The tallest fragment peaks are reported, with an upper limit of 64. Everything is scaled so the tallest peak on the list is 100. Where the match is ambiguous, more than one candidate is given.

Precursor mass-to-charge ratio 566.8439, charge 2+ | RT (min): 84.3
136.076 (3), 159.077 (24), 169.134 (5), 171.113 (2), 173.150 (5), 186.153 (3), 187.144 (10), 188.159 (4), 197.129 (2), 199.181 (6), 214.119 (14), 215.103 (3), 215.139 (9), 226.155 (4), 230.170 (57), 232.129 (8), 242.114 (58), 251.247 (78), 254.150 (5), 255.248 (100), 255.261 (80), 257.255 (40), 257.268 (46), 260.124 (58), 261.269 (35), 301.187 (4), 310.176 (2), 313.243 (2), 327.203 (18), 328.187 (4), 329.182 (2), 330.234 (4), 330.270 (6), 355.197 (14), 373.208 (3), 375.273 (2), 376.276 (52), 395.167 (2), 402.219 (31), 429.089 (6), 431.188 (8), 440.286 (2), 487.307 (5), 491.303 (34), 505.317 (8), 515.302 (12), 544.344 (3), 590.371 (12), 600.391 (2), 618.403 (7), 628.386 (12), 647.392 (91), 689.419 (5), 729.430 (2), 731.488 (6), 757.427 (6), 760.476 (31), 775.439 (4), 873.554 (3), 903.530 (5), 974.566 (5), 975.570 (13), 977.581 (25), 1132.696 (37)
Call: TGTLIGVDK[+229.1629] (secure, 99%)
Mods: a TMT 6/10/11-plex tag on K9 | Molecular formula: C47[13C]4H90N11[15N]O16 | Monoisotopic mass: 1131.6702 Da | Backbone bonds with an ion: 7 of 8 | Protein's organism: Cyprinodon variegatus
Annotation:
136.076 3 unknown
159.077 24 b2
169.134 5 unknown
171.113 2 unknown
173.150 5 unknown
186.153 3 unknown
187.144 10 unknown
188.159 4 unknown
197.129 2 unknown
199.181 6 unknown
214.119 14 unknown
215.103 3 unknown
215.139 9 unknown
226.155 4 unknown
230.170 57 tag ion
232.129 8 a3
242.114 58 b3-H2O
251.247 78 unknown
254.150 5 unknown
255.248 100 unknown
255.261 80 unknown
257.255 40 unknown
257.268 46 unknown
260.124 58 b3
261.269 35 unknown
301.187 4 unknown
310.176 2 unknown
313.243 2 unknown
327.203 18 unknown
328.187 4 unknown
329.182 2 unknown
330.234 4 unknown
330.270 6 unknown
355.197 14 b4-H2O
373.208 3 b4
375.273 2 unknown
376.276 52 y1
395.167 2 unknown
402.219 31 unknown
429.089 6 unknown
431.188 8 unknown
440.286 2 unknown
487.307 5 unknown
491.303 34 y2
505.317 8 unknown
515.302 12 unknown
544.344 3 unknown
590.371 12 y3
600.391 2 unknown
618.403 7 unknown
628.386 12 unknown
647.392 91 y4
689.419 5 unknown
729.430 2 unknown
731.488 6 unknown
757.427 6 unknown
760.476 31 y5
775.439 4 unknown
873.554 3 y6
903.530 5 unknown
974.566 5 unknown
975.570 13 unknown
977.581 25 unknown
1132.696 37 unknown

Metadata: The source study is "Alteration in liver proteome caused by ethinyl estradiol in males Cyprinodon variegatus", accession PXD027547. Sample: Cyprinodon variegatus. Recorded for this sample: run type: fraction series; material: liver; sex: male; TMT mix: 5 ethinyl estradiol 100 ng/L pools and 5 solvent control (DMSO) pools; time: 7 days exposure. Proteins were digested with trypsin. MS used: LTQ Orbitrap Elite.